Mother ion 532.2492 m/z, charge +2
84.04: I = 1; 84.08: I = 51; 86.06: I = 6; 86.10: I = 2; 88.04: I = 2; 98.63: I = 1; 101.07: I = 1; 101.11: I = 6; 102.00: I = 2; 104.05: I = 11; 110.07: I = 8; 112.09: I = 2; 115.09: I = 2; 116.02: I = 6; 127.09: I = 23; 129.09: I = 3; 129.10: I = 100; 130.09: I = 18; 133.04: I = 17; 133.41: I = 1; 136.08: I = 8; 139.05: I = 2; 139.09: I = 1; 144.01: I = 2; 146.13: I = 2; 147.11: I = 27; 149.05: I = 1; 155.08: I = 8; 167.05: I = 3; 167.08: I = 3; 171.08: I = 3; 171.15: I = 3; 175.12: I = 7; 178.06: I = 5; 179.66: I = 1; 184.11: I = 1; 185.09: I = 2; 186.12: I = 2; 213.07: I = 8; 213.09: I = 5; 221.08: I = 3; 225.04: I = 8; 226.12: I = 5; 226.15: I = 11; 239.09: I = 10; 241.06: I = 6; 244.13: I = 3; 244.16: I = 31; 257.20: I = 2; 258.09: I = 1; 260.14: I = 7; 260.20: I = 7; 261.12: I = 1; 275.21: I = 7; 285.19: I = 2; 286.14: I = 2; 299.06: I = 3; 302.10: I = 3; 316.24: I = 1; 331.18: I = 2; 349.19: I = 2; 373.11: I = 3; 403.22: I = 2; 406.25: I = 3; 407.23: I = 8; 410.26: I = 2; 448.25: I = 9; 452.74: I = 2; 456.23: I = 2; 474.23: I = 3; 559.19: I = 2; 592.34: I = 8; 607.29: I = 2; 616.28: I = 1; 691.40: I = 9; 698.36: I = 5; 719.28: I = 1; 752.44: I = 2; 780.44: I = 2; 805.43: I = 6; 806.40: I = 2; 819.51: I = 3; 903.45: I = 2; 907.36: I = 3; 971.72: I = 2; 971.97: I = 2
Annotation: 147.11 [y1], 275.21 [y2], 406.25 [y3], 806.40 [y7], 903.45 [y8], 258.09 [b2], 373.11 [b3], 559.19 [b5], 129.10 [y1-H2O], 130.09 [y1-NH3], 257.20 [y2-H2O], 133.04 [a1], 84.04 [immonium E-H2O], 84.08 [immonium K-NH3], 88.04 [immonium D], 101.11 [immonium K], 104.05 [immonium M]
Putative peptide: C[Carbamidomethyl]PDGEVMKK
Estimated confidence: firm
Modified residues: carbamidomethylation on C1
Formula: C43H74N12O15S2
Calculated monoisotopic mass: 1062.4838 Da
Explained intensity: 46%
Bond coverage: 7 of 8
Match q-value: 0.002
Protein match: CCN family member 2 (CCN2, P29279)
Residues: 307-315
Precursor neutral mass: 1062.484 Da

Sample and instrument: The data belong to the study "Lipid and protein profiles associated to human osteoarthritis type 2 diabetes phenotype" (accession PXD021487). Source species: Homo sapiens. Recorded for this sample: material: cartilage tissue; clinical group: osteoarthritis; extract: tryptic peptide digest. Proteolytic enzyme: trypsin. The fragmentation method was HCD, and the measurements were made on Q Exactive.